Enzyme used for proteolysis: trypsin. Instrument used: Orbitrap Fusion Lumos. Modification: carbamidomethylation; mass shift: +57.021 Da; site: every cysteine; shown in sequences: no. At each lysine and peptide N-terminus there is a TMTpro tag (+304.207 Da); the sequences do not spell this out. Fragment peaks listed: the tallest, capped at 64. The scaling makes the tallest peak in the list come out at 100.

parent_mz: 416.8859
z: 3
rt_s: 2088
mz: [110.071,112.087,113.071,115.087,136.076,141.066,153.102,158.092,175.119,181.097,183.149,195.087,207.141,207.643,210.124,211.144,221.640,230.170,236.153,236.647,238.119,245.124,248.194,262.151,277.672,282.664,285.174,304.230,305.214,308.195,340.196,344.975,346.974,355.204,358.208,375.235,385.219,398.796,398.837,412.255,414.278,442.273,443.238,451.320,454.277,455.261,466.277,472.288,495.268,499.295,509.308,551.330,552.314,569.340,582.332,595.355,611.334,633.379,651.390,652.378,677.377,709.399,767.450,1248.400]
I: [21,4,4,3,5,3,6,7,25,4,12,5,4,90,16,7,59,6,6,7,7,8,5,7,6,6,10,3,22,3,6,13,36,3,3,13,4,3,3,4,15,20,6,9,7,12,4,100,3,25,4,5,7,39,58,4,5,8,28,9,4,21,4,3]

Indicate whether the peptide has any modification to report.
Yes, list phosphorylation on T3.

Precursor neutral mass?
Subtract 1.00728 from the m/z and multiply the result by 3: 1247.636 Da.

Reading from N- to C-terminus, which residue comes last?
Residue: arginine (R).

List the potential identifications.
HGT[+79.9663]PPLSR
Posterior probability: 99%

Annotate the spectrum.
110.071: immonium H, 112.087: immonium R-NH3, 158.092: y1-NH3, 175.119: y1, 183.149: PL-CO internal, 211.144: PL internal, 221.640: b1^2+, 236.647: y4^2+, 245.124: y2-NH3, 262.151: y2, 285.174: y5^2+, 305.214: intact tag, 308.195: PPL internal, 340.196: b4-H3PO4^2+, 355.204: y7-H3PO4^2+, 358.208: y3-NH3, 375.235: y3, 414.278: a1, 442.273: b1, 454.277: y4-H2O, 455.261: y4-NH3, 472.288: y4, 499.295: b2, 551.330: y5-H2O, 552.314: y5-NH3, 569.340: y5, 582.332: b3-H3PO4, 652.378: y6-H3PO4, 709.399: y7-H3PO4